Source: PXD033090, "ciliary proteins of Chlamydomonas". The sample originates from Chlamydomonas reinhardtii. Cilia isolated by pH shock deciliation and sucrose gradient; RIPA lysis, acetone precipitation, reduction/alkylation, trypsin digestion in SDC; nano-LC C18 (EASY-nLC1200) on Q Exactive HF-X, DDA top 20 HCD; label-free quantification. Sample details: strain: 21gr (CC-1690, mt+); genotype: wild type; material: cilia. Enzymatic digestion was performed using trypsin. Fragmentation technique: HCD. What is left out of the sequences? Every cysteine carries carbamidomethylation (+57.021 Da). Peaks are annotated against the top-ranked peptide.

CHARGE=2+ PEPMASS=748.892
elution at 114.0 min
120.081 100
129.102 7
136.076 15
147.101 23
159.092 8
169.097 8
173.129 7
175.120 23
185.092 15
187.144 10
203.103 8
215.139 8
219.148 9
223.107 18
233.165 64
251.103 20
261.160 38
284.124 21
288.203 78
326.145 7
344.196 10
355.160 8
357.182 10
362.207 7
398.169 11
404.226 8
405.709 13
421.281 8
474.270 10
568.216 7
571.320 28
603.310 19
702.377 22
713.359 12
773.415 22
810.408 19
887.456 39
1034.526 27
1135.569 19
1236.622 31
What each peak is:
m/z 175.120: y1+
m/z 288.203: y2+
m/z 474.270: y4+
m/z 603.310: y5+
m/z 702.377: y6+
m/z 773.415: y7+
m/z 887.456: y8+
m/z 1034.526: y9+
m/z 1135.569: y10+
m/z 1236.622: y11+
m/z 261.160: b2+
m/z 362.207: b3+
m/z 344.196: b3-H2O+
m/z 233.165: a2+
m/z 185.092: internal TT-H2O
m/z 187.144: internal LT-CO
m/z 203.103: internal TT
m/z 215.139: internal LT
m/z 120.081: F immonium
Sequence: FLTTFNAVEADLR (99%)
Calculated mass: 1495.7671 Da | Source protein: Central pair complex 1 (CPC1, Q6J4H1) | Taxon: Chlamydomonas reinhardtii | Observed mass: 1495.769 Da | Residues whose order the peaks leave open: F1-L2, A10-D11